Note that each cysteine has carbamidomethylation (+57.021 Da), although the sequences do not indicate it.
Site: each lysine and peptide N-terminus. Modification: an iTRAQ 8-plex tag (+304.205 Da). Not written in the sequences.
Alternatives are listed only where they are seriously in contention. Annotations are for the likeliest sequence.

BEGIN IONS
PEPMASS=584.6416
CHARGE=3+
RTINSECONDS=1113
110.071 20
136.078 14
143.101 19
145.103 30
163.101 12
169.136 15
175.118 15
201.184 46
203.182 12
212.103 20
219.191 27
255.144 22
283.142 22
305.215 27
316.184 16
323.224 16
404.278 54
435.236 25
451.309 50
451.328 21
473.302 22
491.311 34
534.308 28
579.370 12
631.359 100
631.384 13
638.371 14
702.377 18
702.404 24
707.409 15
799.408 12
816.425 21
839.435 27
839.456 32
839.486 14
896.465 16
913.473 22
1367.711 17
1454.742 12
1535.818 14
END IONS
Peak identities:
y(1) 175.12
y(3) 435.24
y(4) 534.31
y(5) 631.36
y(5)^2 316.18
y(6) 702.40
y(7) 816.43
y(8) 913.47
b(1) 404.28
b(2) 491.31
b(3) 638.37
b(5) 839.46
y(2)-NH3 255.14
y(7)-NH3 799.41
y(8)-NH3 896.47
b(2)-H2O 473.30
b(4)-H2O 707.41
internal-NP 212.10
imm Y 136.08
intact tag 305.22
Proposed sequence: VSFSNPNAPVYPR (99%)
Modifications: only the fixed ones; Monoisotopic mass: 1750.9309 Da; Precursor error: -15.9 ppm; Observed mass: 1750.903 Da; Order taken from the database: S4-N5, Y11-P12

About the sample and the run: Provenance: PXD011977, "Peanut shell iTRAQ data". The sample was prepared from Arachis hypogaea. The sample: run type: fraction series; material: shell; extract: high-pH reversed-phase peptide fraction; itraq channels: mixed treatment conditions. The protease here was trypsin. Instrument used: TripleTOF 5600.